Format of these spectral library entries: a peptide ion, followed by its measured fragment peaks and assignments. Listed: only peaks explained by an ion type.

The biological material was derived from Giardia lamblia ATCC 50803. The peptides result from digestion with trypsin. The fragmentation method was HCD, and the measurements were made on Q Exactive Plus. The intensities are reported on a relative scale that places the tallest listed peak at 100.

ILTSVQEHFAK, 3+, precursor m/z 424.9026
101.071 14 imm(Q)
102.055 15 imm(E)
110.071 12 imm(H)
120.081 96 imm(F)
129.102 27 y1-18
130.086 12 y1-17
147.113 24 y1
199.180 100 a2
201.123 25 y2-17
218.150 10 y2
227.176 27 b2
365.219 13 y3
371.190 9 y6-18^2+
429.728 12 y7^2+
473.242 14 y8^2+
494.238 14 internal VQEH
502.276 12 y4
523.766 16 y9^2+
571.305 9 y10-18^2+
631.320 16 y5
741.371 8 y6-18
742.353 12 y6-17
759.379 29 y6
858.447 19 y7
945.481 15 y8
Chance of being right: 99%

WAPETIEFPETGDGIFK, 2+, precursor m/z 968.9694
147.113 14 y1
159.092 9 imm(W)
230.132 10 a2
294.181 12 y2
310.139 30 internal PET-18
328.149 48 internal PET
441.237 9 internal PETI
464.287 23 y4
570.276 21 internal PETIE
717.344 15 internal PETIEF
737.384 12 y7
831.405 13 y15-18^2+
840.413 19 y15^2+
963.476 100 y9
1110.545 52 y10
1221.569 9 y11-18
1239.588 43 y11
1352.674 20 y12
1453.722 23 y13
1564.753 46 y14-18
1679.820 16 y15
Chance of being right: 99%

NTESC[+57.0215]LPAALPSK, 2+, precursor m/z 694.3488
102.055 25 imm(E)
129.102 42 y1-18
130.087 12 y1-17
133.043 19 imm(C(cam))
147.113 26 y1
188.103 33 a2
198.087 19 b2-18
199.072 14 b2-17
216.098 62 b2
234.145 11 y2
240.134 13 internal PAA
313.187 9 y3-18
327.130 17 b3-18
331.197 100 y3
345.141 14 b3
353.219 8 internal LPAA
444.282 22 y4
683.409 76 y7
796.498 14 y8
956.524 10 y9
1043.556 29 y10
1172.601 17 y11
Chance of being right: 99%

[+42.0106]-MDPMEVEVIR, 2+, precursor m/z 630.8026
88.040 17 imm(D)
102.055 23 imm(E)
104.053 61 imm(M)
146.064 42 a1
174.058 60 b1
175.119 65 y1
185.093 20 internal DP-28
201.105 46 internal PM-28
213.087 21 internal DP
229.100 28 internal PM
288.202 25 y2
289.086 11 b2
358.141 28 a3
386.138 23 b3
387.271 22 y3
473.171 12 internal DPME
486.763 74 y8^2+
516.313 39 y4
615.383 74 y5
744.427 100 y6
875.467 63 y7
972.518 59 y8
1087.539 16 y9
Chance of being right: 99%

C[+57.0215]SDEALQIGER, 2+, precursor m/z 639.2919
102.055 12 imm(E)
133.043 65 a1
175.119 40 y1
220.075 44 a2
245.077 13 internal DE
248.070 41 b2
316.114 11 internal DEA
345.087 19 b3-18
361.183 67 y3
363.096 33 b3
474.267 44 y4
492.142 12 b4
563.176 12 b5
602.326 62 y5
630.285 13 p-18^2+
715.410 73 y6
786.450 100 y7
915.490 35 y8
1030.518 61 y9
1117.554 20 y10
Chance of being right: 99%

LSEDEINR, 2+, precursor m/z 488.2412
84.045 7 imm(E-18)
86.097 100 imm(L/I)
88.040 4 imm(D)
102.055 14 imm(E)
173.128 27 a2
175.119 13 y1
183.112 7 b2-18
201.123 24 b2
289.162 6 y2
402.245 6 y3
531.288 8 y4
646.316 14 y5
775.356 19 y6
862.390 22 y7
Chance of being right: 99%